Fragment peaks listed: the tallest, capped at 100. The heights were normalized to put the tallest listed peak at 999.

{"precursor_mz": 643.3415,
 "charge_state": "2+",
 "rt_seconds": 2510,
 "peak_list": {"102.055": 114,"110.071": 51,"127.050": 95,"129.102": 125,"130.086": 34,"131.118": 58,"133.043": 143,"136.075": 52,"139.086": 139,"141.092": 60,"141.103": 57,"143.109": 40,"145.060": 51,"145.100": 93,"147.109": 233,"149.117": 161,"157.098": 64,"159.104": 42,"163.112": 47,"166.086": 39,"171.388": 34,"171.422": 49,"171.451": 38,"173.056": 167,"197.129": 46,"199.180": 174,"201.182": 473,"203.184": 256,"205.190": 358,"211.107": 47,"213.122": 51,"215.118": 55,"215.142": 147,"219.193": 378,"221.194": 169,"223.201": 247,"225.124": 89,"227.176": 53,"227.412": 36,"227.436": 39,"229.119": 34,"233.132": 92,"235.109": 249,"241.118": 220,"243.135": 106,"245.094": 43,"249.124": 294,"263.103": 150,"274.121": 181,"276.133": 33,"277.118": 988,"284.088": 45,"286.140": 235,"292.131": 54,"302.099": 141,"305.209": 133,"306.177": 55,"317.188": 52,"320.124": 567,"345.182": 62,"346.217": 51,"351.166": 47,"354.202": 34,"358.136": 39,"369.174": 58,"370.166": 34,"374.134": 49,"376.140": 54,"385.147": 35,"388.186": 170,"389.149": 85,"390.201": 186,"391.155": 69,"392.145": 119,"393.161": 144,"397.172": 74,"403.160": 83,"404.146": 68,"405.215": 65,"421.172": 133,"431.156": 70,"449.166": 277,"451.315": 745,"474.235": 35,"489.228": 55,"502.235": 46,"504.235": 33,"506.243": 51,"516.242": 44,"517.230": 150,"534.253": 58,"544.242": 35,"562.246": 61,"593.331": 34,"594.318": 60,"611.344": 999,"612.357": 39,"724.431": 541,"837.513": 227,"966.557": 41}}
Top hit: GDFELLC(cam)K(itraq8)
Conf.: 99%
Modifications: carbamidomethylation on C7 and an iTRAQ 8-plex tag on K8
Formula: C50[13C]7H92N13[15N]O17S
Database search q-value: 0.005
Measured neutral mass: 1284.668 Da
Order not shown by the fragments: G1-D2
Interpreted peaks:
ion	m/z
immonium E	102.055
immonium C(cam)	133.043
a2	145.060
b2	173.056
a3	292.131
whole tag	305.209
b3	320.124
DFE-18 internal	374.134
FEL internal	390.201
DFE internal	392.145
a4	421.172
b4-18	431.156
b4	449.166
y1	451.315
a5	534.253
b5-18	544.242
b5	562.246
y2-17	594.318
y2	611.344
y3	724.431
y4	837.513
y5	966.557

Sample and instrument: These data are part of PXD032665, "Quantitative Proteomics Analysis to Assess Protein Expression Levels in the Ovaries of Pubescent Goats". Sample origin: Capra hircus. Enzymatic digestion was performed using trypsin. Instrument = Q Exactive HF.